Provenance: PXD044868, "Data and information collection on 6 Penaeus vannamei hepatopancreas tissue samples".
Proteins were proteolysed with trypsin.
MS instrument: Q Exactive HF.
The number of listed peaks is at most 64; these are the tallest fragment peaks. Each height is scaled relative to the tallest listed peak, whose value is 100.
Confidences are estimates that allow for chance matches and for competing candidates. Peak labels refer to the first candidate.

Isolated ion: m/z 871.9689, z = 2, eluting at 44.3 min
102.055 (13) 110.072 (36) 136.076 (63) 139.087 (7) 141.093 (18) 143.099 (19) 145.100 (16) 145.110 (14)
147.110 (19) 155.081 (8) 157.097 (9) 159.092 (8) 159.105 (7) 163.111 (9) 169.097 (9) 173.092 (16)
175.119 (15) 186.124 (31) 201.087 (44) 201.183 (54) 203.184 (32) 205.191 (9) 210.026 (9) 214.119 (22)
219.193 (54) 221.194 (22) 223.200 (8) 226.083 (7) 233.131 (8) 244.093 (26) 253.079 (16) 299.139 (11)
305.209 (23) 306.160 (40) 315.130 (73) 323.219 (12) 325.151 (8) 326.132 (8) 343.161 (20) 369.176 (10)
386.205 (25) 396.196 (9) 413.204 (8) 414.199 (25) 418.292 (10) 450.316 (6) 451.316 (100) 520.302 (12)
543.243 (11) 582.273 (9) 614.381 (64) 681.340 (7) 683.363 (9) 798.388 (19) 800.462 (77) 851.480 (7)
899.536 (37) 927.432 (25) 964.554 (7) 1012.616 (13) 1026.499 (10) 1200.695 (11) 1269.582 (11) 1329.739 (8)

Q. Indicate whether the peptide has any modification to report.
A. Yes, the peptide carries an iTRAQ 8-plex tag on K12.

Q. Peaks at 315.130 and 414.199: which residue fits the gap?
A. The spacing of 99.069 matches valine (V), whose residue mass is 99.068.

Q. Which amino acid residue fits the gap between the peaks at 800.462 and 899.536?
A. gap=99.074; residue=valine (V); residue mass=99.068

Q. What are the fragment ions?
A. 451.316 (y1+) | 614.381 (y2+) | 800.462 (y3+) | 899.536 (y4+) | 1012.616 (y5+) | 1200.695 (y7+) | 1329.739 (y8+) | 201.087 (b2+) | 315.130 (b3+) | 414.199 (b4+) | 543.243 (b5+) | 173.092 (a2+) | 386.205 (a4+) | 186.124 (internal NV-CO) | 214.119 (internal NV) | 226.083 (internal EN-H2O) | 244.093 (internal EN) | 325.151 (internal ENV-H2O) | 343.161 (internal ENV) | 102.055 (immonium E) | 136.076 (immonium Y) | 159.092 (immonium W)

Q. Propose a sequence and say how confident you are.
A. AENVESTLVWYK[iTRAQ8plex] (0.99)